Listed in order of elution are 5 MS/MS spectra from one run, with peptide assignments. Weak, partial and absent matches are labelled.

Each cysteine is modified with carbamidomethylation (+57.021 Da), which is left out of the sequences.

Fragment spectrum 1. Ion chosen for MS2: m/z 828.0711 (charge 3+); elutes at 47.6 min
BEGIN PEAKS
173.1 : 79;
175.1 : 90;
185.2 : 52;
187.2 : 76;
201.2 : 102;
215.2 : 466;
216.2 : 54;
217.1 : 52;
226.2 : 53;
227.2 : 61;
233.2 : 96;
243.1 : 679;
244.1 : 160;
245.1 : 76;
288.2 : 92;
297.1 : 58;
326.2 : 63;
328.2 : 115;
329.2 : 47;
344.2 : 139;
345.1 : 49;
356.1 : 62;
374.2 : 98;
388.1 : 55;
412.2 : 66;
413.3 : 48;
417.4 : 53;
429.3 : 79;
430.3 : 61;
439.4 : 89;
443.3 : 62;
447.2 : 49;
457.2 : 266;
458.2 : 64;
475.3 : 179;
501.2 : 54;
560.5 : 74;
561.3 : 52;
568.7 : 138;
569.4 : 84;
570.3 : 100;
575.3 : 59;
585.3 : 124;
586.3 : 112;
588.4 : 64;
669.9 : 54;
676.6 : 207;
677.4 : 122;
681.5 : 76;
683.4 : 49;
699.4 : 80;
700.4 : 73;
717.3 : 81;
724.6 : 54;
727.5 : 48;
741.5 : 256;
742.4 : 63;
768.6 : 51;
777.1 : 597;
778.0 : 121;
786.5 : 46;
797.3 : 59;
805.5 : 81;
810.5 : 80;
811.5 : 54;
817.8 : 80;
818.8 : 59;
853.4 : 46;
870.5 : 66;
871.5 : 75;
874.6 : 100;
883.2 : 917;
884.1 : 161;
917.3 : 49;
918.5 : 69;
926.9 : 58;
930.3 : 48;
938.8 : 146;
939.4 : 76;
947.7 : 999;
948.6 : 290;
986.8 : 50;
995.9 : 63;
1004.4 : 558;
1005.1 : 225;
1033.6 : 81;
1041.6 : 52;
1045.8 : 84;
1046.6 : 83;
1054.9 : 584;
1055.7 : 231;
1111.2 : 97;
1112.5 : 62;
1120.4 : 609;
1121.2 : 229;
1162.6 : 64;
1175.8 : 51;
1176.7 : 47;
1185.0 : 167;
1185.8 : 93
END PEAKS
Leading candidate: LEMTLEIVAESEHEERPAGQ[Deamidated]GR [0.45] / LEMTLEIVAESEHEERPAGQGR at M+1 [0.10] / something else [0.45]
Observed mass: 2481.191 Da
Matched peaks for the leading candidate: 175.1: y1; 215.2: a2; 243.1: b2; 344.2: y3-NH3; 356.1: b3-H2O; 374.2: b3; 457.2: b4-H2O; 458.2: b4-H2O isotope; 475.3: b4; 570.3: b5-H2O; 588.4: b5; 699.4: b6-H2O; 717.3: b6; 777.1: y14 2+; 853.4: y8-H2O; 871.5: y8; 874.6: y16-H2O 2+; 883.2: y16 2+; 947.7: y17 2+; 1004.4: y18 2+; 1054.9: y19 2+; 1120.4: y20 2+; 1185.0: y21 2+

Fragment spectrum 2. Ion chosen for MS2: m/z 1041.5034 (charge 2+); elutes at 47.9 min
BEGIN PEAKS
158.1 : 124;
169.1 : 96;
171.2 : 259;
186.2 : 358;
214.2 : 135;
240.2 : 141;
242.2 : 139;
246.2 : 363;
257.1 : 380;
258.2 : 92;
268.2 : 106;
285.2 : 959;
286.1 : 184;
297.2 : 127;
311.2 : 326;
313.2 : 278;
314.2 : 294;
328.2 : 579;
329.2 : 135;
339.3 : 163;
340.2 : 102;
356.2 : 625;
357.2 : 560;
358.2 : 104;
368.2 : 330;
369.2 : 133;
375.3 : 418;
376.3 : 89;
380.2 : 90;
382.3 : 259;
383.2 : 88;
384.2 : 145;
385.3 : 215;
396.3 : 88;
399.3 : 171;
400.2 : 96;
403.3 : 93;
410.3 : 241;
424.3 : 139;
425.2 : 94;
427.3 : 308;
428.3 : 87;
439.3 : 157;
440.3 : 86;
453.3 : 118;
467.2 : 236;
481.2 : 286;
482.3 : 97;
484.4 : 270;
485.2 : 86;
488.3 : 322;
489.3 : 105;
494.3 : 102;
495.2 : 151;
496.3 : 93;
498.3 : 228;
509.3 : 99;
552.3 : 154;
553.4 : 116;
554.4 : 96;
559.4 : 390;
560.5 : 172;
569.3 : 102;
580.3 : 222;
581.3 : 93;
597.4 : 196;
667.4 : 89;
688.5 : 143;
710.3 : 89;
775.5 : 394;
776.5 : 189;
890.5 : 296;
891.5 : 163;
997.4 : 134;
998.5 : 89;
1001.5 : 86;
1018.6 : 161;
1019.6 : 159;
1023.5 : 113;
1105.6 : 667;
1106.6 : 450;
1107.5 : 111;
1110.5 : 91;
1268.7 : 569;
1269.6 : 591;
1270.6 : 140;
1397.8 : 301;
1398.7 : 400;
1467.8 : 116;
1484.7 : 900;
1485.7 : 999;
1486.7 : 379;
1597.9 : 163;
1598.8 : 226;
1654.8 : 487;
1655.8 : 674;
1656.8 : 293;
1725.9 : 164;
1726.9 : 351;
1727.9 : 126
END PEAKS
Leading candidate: AVNAAGLSEYSQDSEAIEVK at M+1 [0.80] / AVNAAGLSEYSQ[Deamidated]DSEAIEVK [0.10]
From protein: Myomesin-1 (MYOM1, P52179); Residues: 813-832; Observed mass: 2080.992 Da (M+1 peak)
Matched peaks for the leading candidate: 171.2: b2; 246.2: y2; 257.1: a3; 268.2: b3-NH3; 285.2: b3; 328.2: a4; 339.3: b4-NH3; 356.2: b4; 375.3: y3; 376.3: y3 isotope; 399.3: a5; 410.3: b5-NH3; 427.3: b5; 428.3: b5 isotope; 467.2: b6-NH3; 484.4: b6; 485.2: b6 isotope; 488.3: y4; 489.3: y4 isotope; 559.4: y5; 560.5: y5 isotope; 569.3: a7; 580.3: b7-NH3; 581.3: b7-NH3 isotope; 597.4: b7; 667.4: b8-NH3; 688.5: y6; 775.5: y7; 776.5: y7 isotope; 890.5: y8; 891.5: y8 isotope; 1001.5: y9-NH3; 1018.6: y9; 1105.6: y10; 1106.6: y10 isotope; 1268.7: y11; 1397.8: y12; 1484.7: y13; 1485.7: y13 isotope; 1597.9: y14; 1654.8: y15; 1725.9: y16

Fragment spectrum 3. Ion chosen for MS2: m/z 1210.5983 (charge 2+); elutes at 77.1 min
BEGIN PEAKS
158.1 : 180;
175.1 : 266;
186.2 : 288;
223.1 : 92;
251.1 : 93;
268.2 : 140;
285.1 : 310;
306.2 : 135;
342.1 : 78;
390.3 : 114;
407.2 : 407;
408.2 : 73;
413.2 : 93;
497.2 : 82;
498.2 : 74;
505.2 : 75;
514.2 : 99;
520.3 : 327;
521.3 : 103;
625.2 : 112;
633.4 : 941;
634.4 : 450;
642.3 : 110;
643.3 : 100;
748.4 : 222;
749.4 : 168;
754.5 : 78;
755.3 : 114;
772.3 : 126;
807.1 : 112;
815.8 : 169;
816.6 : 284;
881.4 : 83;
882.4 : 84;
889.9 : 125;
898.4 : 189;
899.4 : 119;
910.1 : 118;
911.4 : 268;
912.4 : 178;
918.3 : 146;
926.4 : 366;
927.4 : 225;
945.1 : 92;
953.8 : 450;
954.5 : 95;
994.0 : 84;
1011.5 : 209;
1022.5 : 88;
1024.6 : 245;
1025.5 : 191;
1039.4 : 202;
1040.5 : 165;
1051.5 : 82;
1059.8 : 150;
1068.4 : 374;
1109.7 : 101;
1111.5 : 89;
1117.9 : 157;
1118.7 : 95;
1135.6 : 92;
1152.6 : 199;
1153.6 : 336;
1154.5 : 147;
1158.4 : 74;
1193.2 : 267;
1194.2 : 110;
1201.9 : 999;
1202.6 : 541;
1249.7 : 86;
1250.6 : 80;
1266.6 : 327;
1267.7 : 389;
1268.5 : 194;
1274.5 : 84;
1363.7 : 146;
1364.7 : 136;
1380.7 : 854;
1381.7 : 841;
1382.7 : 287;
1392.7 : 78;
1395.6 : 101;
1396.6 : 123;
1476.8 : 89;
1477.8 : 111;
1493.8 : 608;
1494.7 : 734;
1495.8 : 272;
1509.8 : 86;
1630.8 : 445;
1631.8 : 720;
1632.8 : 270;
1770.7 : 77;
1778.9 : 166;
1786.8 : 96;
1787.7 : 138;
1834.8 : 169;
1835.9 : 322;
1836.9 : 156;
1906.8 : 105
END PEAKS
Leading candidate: NAVNDAGFHLN[Deamidated]NQLYDIITMR [0.80] / NAVNDAGFHLNN[Deamidated]QLYDIITMR [0.10]
From protein: Calpain-3 (CAPN3, P20807); Residues: 749-769; Observed mass: 2419.182 Da
Matched peaks for the leading candidate: 158.1: a2 or y1-NH3; 175.1: y1; 186.2: b2; 268.2: b3-NH3; 285.1: b3; 306.2: y2; 407.2: y3; 408.2: y3 isotope; 497.2: b5-NH3; 514.2: b5; 520.3: y4; 521.3: y4 isotope; 625.2: b7-NH3; 633.4: y5; 634.4: y5 isotope; 642.3: b7; 748.4: y6; 755.3: b14 2+; 772.3: b8-NH3; 816.6: y13 2+; 889.9: y14 2+; 898.4: a9; 911.4: y7; 912.4: y7 isotope; 926.4: b9; 927.4: b9 isotope; 953.8: y16 2+; 1011.5: y17 2+ or a10; 1022.5: b10-NH3; 1024.6: y8; 1025.5: y8 isotope; 1039.4: b10; 1040.5: b10 isotope; 1068.4: y18 2+; 1135.6: y9-NH3; 1152.6: y9; 1153.6: y20 2+; 1201.9: p-H2O 2+; 1249.7: y10-NH3; 1266.6: y10; 1363.7: y11-H2O; 1381.7: y11; 1382.7: y11 isotope; 1396.6: b13; 1477.8: y12-NH3; 1494.7: y12; 1495.8: y12 isotope; 1509.8: b14; 1631.8: y13; 1632.8: y13 isotope; 1770.7: b16-NH3; 1778.9: y14; 1787.7: b16; 1835.9: y15; 1836.9: y15 isotope; 1906.8: y16

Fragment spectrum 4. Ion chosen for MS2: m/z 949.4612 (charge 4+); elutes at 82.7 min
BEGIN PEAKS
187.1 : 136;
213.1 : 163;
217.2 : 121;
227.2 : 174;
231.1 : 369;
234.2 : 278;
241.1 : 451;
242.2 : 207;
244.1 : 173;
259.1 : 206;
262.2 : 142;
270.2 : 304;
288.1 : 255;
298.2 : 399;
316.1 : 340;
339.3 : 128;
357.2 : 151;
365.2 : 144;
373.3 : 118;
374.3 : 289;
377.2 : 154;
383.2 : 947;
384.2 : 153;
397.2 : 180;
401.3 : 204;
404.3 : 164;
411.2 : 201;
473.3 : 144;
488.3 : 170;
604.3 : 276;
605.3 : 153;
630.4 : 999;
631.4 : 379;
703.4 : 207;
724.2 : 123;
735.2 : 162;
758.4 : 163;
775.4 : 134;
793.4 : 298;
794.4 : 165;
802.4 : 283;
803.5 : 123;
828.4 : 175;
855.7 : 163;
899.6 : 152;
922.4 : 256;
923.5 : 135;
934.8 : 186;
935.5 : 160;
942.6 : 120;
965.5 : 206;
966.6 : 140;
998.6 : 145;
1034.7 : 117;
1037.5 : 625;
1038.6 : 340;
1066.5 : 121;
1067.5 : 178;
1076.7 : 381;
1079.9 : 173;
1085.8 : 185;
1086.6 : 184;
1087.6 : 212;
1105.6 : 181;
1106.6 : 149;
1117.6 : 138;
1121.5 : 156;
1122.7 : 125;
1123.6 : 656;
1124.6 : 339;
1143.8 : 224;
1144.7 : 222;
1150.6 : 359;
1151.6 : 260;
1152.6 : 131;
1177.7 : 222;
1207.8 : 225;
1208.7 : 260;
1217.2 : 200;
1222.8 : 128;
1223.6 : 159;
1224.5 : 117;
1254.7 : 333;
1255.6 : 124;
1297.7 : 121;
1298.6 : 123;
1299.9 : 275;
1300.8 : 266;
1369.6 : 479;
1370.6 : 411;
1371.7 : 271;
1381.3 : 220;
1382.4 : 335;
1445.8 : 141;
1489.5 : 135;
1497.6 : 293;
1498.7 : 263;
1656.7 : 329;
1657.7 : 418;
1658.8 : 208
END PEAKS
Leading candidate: EEGIEN[Deamidated]FDVYAIKPGHPLQPDFFLDEYPEAVSK [0.65] / EEGIENFDVYAIKPGHPLQPDFFLDEYPEAVSK at M+1 [0.25]
From protein: Hydroxysteroid dehydrogenase-like protein 2 (HSDL2, Q6YN16); Residues: 251-283; Observed mass: 3793.816 Da
Matched peaks for the leading candidate: 217.2: y2-NH3; 231.1: a2; 234.2: y2; 241.1: b2-H2O; 259.1: b2; 288.1: a3; 298.2: b3-H2O; 316.1: b3; 397.2: y7 2+; 401.3: a4; 404.3: y4; 411.2: b4-H2O; 630.4: y6; 631.4: y6 isotope; 775.4: y7-H2O; 793.4: y7; 794.4: y7 isotope; 922.4: y8; 923.5: y8 isotope; 935.5: b8; 1037.5: y9; 1038.6: y9 isotope; 1066.5: y18 2+; 1143.8: y20 2+; 1150.6: y10; 1151.6: y10 isotope; 1207.8: y21 2+; 1297.7: y11; 1298.6: y11 isotope; 1299.9: y23 2+; 1381.3: y24 2+; 1656.7: y14; 1657.7: y14 isotope

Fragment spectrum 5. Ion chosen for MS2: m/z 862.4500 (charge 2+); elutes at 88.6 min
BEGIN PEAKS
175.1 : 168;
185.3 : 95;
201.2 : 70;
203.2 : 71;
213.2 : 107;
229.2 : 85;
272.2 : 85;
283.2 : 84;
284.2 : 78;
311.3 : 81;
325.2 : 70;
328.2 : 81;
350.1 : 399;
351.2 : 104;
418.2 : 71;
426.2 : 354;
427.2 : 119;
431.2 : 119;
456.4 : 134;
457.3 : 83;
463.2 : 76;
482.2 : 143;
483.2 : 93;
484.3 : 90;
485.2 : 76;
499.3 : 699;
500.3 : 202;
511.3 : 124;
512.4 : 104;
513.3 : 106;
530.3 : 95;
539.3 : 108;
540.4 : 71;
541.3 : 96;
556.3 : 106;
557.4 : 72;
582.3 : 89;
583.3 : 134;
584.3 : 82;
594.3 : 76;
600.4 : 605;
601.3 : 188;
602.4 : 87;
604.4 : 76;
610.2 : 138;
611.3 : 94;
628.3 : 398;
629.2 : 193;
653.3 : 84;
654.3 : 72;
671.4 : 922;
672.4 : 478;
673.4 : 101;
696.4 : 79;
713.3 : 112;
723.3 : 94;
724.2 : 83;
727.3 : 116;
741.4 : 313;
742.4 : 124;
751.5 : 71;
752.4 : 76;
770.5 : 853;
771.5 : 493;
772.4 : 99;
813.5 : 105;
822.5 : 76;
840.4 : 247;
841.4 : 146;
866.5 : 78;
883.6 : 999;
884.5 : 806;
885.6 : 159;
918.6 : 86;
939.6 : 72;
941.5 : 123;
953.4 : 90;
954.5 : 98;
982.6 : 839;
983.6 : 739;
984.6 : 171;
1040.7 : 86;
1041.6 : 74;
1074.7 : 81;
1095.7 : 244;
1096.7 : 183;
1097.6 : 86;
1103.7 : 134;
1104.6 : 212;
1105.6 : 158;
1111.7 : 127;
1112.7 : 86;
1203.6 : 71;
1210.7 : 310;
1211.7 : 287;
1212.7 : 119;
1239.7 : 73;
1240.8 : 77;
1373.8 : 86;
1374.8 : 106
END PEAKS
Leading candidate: SDFYDIVLVATPLNR at M+1 [0.40] / SDFYDIVLVATPLN[Deamidated]R [0.25] / something else [0.35]
Observed mass: 1722.885 Da (M+1 peak)
Matched peaks for the leading candidate: 175.1: y1 or a2; 203.2: b2; 272.2: y2-NH3; 350.1: b3; 351.2: b3 isotope; 499.3: y4; 500.3: y4 isotope; 513.3: b4; 582.3: y5-H2O; 600.4: y5; 601.3: y5 isotope; 610.2: b5-H2O; 628.3: b5; 629.2: b5 isotope; 671.4: y6; 672.4: y6 isotope; 713.3: a6; 723.3: b6-H2O; 741.4: b6; 742.4: b6 isotope; 770.5: y7; 771.5: y7 isotope; 822.5: b7-H2O; 840.4: b7; 841.4: b7 isotope; 866.5: y8-NH3; 883.6: y8; 953.4: b8; 982.6: y9; 1095.7: y10; 1096.7: y10 isotope; 1210.7: y11; 1211.7: y11 isotope; 1373.8: y12

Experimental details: Origin (species): Homo sapiens. Recorded for this sample: material: skeletal muscle biopsy; clinical group: healthy (no neuromuscular disorder); extract: whole tissue protein lysate, tryptic digest. Protease for the digest: trypsin. Mass spectrometer: Orbitrap Fusion Lumos. Fragmentation method: HCD. MS2 resolution: low (0.5 m/z tolerance).